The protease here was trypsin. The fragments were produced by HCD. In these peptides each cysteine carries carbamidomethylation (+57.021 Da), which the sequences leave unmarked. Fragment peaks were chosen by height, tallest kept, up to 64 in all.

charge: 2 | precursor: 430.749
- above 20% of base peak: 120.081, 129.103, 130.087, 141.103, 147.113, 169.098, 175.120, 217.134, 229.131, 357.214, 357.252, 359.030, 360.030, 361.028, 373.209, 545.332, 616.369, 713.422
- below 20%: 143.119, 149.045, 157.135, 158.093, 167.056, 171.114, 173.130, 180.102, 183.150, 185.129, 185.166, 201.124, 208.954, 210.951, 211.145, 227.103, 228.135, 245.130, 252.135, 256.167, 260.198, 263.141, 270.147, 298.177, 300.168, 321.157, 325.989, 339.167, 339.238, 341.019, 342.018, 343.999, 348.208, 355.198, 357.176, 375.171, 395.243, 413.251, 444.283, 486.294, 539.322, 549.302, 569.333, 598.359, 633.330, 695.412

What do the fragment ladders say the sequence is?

Precursor m/z = 430.749, charge = 2+, neutral mass = 859.483 Da.

y series (read from the C-terminus; start 19.018, water plus a proton):
y1 147.113: +128.095 = K
y2 260.198: +113.085 = L/I
y3 357.252: +97.054 = P
y4 444.283: +87.031 = S
y5 545.332: +101.049 = T
y6 616.369: +71.037 = A
y7 713.422: +97.053 = P
Step from the last y ion to MH+: 147.07 = F

The assignment is FPATSPLK, and calculation gives its mass as 859.480 Da. The mass differences alone cannot distinguish L from I.

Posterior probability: 99%
Annotated peaks: {"120.081": "imm F", "129.103": "y1-H2O", "130.087": "y1-NH3", "141.103": "int. PA-CO", "147.113": "y1", "169.098": "int. PA", "183.150": "int. PL-CO", "211.145": "int. PL", "217.134": "a2", "245.130": "b2", "252.135": "int. PAT-H2O", "260.198": "y2", "270.147": "int. PAT", "298.177": "int. SPL", "339.238": "y3-H2O", "348.208": "y7-H2O(2+)", "357.176": "int. PATS", "357.214": "y7(2+)", "357.252": "y3", "444.283": "y4", "545.332": "y5", "598.359": "y6-H2O", "616.369": "y6", "695.412": "y7-H2O", "713.422": "y7"}